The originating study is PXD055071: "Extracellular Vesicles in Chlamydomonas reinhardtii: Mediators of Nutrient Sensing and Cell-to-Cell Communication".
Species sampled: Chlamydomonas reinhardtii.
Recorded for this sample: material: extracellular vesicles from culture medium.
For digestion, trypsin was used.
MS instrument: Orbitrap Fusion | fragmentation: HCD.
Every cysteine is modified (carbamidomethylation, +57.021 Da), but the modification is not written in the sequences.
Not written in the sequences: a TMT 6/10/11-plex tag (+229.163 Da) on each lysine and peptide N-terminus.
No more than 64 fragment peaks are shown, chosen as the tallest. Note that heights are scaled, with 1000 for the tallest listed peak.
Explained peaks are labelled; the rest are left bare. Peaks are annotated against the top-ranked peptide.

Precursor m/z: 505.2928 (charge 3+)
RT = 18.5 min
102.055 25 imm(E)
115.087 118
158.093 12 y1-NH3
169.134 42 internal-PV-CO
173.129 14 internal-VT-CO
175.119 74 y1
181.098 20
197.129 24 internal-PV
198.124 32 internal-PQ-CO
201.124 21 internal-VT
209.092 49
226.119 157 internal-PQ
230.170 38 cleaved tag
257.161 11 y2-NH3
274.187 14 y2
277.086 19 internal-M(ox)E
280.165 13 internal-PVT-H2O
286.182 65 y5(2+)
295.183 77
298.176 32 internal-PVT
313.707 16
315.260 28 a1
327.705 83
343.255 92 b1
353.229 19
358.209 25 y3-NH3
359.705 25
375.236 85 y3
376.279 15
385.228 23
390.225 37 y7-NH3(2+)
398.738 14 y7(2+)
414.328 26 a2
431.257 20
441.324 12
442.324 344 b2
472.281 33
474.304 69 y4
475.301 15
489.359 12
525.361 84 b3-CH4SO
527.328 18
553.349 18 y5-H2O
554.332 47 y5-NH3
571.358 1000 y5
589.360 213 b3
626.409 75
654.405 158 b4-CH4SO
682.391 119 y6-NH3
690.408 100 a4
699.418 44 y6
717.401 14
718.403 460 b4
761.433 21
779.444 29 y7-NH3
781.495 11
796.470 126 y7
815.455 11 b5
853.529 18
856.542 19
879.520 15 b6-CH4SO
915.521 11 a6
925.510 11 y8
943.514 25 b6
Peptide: LVM(ox)EPQPVTVR
Confidence: 99%
Formula: C64[13C]4H117N16[15N]O19S
Calculated mass: 1512.8537 Da
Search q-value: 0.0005
Protein match: Pherophorin domain-containing protein (CHLRE_17g705500v5, A0A2K3CP83)
Residues: 584-594
Organism: Chlamydomonas reinhardtii